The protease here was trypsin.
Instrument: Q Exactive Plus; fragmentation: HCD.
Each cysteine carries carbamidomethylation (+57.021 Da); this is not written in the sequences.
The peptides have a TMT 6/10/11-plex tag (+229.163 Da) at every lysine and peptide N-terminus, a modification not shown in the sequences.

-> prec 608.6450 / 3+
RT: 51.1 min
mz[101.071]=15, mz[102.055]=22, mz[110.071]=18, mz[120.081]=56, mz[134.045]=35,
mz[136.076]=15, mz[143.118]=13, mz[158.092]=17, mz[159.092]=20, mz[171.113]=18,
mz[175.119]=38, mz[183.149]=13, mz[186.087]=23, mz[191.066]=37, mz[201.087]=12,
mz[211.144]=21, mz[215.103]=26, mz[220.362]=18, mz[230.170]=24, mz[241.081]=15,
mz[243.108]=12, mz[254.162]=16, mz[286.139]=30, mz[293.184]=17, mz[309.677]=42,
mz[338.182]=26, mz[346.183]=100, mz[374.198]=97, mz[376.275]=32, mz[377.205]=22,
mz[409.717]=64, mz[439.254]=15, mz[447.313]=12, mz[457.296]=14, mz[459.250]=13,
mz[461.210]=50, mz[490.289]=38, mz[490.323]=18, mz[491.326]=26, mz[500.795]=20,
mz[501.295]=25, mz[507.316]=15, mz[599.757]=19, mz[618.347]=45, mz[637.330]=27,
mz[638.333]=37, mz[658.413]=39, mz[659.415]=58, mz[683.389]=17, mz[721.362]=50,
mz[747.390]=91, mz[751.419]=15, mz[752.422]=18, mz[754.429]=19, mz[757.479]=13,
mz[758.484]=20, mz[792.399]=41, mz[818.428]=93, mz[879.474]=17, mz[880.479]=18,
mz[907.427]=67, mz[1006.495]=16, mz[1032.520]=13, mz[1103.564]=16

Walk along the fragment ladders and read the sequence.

Converting the precursor at m/z 608.6450 (3+) to neutral mass gives 1822.913 Da.

y ions, from the C-terminus, starting at water plus a proton (19.018):
y1 175.119: +156.101 = R
y3 346.183: +171.064 = a gap that could be G + N
y4 461.210: +115.027 = D
y6 721.362: +260.152 = a gap that could be F + L/I
y7 792.399: +71.037 = A
y8 907.427: +115.028 = D
y9 1006.495: +99.068 = V
Difference between MH+ and the last y ion: 817.43 = a gap, left open

b series, reading in from the N-terminus, initial value a proton (1.007):
b1 377.205: +376.198 = M(+15.99) with the terminal +229.16
b2 490.289: +113.084 = L/I
b3 618.347: +128.058 = Q
b4 747.390: +129.043 = E
b5 818.428: +71.038 = A
b7 1032.520: +214.092 = a gap that could be D + V
b8 1103.564: +71.044 = A

What the steps support is M[Oxidation]LQEAVDA[260.152]D[171.064]R; they leave the rest open. Read L as L or I.

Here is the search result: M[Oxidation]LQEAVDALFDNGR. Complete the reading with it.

- LF: calculated 260.152, observed 260.152
- NG: calculated 171.064, observed 171.064
Its calculated mass is 1822.909 Da, and the precursor gives 1822.913.

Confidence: near certain
Annotated peaks:
175.12 y1 +R
346.18 y3 +NG
461.21 y4 +D
721.36 y6 +LF
792.40 y7 +A
907.43 y8 +D
1006.50 y9 +V
377.21 b1 +M[Oxidation]
490.29 b2 +L
618.35 b3 +Q
747.39 b4 +E
818.43 b5 +A
1032.52 b7 +VD
1103.56 b8 +A
158.09 y1-NH3
683.39 b4-CH4SO
754.43 b5-CH4SO
286.14 int(AVD)
101.07 Imm-Q
102.06 Imm-E
120.08 Imm-F
230.17 tag ion